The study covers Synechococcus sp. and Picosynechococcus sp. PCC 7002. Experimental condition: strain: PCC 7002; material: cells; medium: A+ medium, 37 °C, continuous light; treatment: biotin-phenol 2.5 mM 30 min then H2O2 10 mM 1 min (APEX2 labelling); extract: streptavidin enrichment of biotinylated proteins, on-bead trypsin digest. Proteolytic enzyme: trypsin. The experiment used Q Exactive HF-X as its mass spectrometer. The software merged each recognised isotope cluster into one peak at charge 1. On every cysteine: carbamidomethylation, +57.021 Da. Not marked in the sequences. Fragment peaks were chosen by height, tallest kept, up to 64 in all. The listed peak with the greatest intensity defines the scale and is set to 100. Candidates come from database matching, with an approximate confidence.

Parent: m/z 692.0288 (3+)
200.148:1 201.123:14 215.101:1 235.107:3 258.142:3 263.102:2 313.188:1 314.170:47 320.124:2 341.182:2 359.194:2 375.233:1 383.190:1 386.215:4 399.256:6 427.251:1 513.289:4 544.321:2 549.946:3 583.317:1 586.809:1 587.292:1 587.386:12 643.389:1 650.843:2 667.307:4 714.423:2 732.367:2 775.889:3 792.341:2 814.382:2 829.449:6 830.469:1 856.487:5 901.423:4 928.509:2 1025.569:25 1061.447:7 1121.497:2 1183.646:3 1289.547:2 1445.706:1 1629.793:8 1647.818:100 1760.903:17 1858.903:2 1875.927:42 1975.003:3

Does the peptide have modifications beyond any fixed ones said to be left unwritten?
No modification to report.

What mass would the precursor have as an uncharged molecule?
Taking the proton mass 1.00728 off the m/z and then multiplying by 3 gives 2073.065 Da.

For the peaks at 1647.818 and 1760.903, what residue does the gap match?
Gap: 113.085 | Match: leucine or isoleucine (L/I) | Residue mass: 113.084

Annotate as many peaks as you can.
- 201.123: internal TV
- 215.101: internal VD
- 314.170: b3
- 375.233: y3
- 399.256: a4
- 427.251: b4
- 586.809: y10^2
- 587.386: y5
- 650.843: y11^2
- 732.367: y12^2
- 775.889: y13^2
- 792.341: internal PSYQCR
- 856.487: y8
- 1445.706: y12-H2O
- 1629.793: y14-H2O
- 1647.818: y14
- 1760.903: y15
- 1858.903: y16-NH3
- 1875.927: y16
- 1975.003: y17

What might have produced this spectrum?
VVDIPSYQCRPGDVITVR - secure

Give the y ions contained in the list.
y3, y5, y8, y10, y11, y12, y13, y14, y15, y16 and y17.

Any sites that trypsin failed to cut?
Zero.